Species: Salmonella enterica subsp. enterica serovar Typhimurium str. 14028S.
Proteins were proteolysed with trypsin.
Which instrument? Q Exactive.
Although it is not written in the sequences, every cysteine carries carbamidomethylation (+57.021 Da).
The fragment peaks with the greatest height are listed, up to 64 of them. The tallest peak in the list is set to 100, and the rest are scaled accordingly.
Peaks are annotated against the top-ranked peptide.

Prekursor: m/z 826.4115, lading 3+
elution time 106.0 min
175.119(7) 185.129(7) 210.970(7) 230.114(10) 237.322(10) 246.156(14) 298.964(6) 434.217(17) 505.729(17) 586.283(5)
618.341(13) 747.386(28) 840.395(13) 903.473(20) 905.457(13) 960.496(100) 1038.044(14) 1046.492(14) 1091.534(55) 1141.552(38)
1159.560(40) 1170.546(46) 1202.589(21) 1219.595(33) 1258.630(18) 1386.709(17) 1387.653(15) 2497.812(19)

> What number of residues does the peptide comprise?
It has 23 residues.

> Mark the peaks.
y1 +R = 175.119 | y2 +A = 246.156 | y4 +GM = 434.217 | y6 +AI = 618.341 | y7 +E = 747.386 | y9 +GV = 903.473 | y10 +G = 960.496 | y11 +M = 1091.534 | y12 +Q = 1219.595 | b10 = 1159.560 | b11 +V = 1258.630 | b10-H2O = 1141.552 | internal AI = 185.129

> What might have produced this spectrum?
QREEESVTSLVQMGGVEAIGMAR, 0.99

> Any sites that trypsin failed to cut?
1; cleavage was missed after R2.

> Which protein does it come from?
Protein PhoH (phoH, A0A3Z4BW91), residues 49 to 71; the same sequence is also encoded elsewhere (other genes: 2).

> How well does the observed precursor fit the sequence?
The calculated value is m/z 826.4089, and the resulting error is +3.1 ppm.

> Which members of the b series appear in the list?
b10 and b11.